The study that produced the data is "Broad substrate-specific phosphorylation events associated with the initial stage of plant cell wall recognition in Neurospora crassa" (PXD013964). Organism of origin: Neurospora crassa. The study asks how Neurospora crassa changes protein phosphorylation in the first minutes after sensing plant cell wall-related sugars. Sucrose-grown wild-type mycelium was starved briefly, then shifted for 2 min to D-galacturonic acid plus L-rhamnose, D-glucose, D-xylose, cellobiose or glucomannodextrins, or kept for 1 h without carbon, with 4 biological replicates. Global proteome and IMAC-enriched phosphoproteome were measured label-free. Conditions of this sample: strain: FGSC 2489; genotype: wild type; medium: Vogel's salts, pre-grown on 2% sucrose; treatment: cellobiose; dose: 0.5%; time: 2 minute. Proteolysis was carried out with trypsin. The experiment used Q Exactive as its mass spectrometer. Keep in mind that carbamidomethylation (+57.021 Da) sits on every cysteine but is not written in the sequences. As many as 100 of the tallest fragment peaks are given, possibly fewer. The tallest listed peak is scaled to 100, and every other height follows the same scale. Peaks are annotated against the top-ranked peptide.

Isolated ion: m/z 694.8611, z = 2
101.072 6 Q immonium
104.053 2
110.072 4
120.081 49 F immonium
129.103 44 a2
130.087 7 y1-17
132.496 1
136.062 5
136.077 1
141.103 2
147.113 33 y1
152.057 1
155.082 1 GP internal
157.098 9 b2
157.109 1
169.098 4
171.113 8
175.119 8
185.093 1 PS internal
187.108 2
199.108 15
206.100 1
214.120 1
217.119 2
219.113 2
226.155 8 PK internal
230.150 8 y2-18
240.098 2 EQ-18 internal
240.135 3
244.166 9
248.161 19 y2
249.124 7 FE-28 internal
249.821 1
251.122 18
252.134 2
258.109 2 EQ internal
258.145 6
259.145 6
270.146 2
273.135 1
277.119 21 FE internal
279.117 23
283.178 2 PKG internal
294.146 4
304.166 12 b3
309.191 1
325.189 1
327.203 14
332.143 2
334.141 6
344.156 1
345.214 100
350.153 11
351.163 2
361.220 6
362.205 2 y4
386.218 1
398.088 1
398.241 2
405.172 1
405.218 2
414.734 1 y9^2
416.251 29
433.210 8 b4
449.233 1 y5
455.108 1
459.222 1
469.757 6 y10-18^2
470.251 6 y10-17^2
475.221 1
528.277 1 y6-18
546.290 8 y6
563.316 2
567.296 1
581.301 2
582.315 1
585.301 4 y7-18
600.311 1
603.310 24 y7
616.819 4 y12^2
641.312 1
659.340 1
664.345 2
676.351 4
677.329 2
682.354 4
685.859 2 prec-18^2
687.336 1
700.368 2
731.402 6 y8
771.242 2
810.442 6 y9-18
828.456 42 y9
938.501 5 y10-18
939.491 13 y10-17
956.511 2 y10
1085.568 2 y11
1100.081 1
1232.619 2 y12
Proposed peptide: GVFEQPKGPSGGTK (very strong, 99%)
Chemical formula: C61H97N17O20
Calculated monoisotopic mass: 1387.7096 Da
Backbone bonds with an ion: 11 of 13
Neutral mass: 1387.708 Da